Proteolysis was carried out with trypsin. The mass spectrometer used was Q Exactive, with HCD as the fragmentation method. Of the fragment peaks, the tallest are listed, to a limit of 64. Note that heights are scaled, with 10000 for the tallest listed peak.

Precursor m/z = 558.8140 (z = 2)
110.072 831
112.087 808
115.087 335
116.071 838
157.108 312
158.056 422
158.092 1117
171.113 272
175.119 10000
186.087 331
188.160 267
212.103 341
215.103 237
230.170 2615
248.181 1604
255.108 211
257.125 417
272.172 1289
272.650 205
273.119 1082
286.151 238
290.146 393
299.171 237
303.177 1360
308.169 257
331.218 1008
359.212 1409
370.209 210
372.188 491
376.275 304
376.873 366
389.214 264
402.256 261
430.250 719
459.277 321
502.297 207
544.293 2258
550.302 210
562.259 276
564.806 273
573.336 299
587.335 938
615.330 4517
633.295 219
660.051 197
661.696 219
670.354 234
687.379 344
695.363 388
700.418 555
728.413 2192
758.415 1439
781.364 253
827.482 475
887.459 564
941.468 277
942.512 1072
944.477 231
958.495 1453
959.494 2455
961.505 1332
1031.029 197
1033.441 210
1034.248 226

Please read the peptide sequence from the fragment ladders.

A neutral mass of 1115.613 Da follows from the precursor at m/z 558.8140 with charge 2+.

The y series is read from the C-terminus and starts from water plus a proton (19.018):
y1 175.119: +156.101 = R
y2 290.146: +115.027 = D
y3 389.214: +99.068 = V
y4 502.297: +113.083 = L/I
y5 573.336: +71.039 = A
y6 687.379: +114.043 = N
y7 758.415: +71.036 = A
MH+ exceeds the last y ion by 358.21, corresponding to E with the terminal +229.16

The b series goes from the N-terminus, and its starting value is a proton (1.007):
b1 359.212: +358.205 = E with the terminal +229.16
b2 430.250: +71.038 = A
b3 544.293: +114.043 = N
b4 615.330: +71.037 = A
b5 728.413: +113.083 = L/I
b6 827.482: +99.069 = V
b7 942.512: +115.030 = D
From the last b ion to the whole peptide (MH+ - H2O): 156.10 = R

The match is [TMT6plex]-EANAIVDR (calculated mass 1115.614 Da). The steps do not tell L from I, so the letters chosen there are not shown by the ladders.

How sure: confident, 99%
Ions assigned:
175.119 y1
615.330 b4
230.170 whole tag
544.293 b3
728.413 b5
758.415 y7
359.212 b1
158.092 y1-NH3
273.119 y2-NH3
942.512 b7
331.218 a1
587.335 a4
112.087 immonium R-NH3
430.250 b2
700.418 a5
372.188 y3-NH3
827.482 b6
257.125 internal ANA
290.146 y2
687.379 y6
186.087 internal AN
157.108 y1-H2O
573.336 y5
389.214 y3
402.256 a2
299.171 internal NAI
215.103 internal VD
670.354 y6-NH3
370.209 internal ANAI
550.302 p-NH3 2+
502.297 y4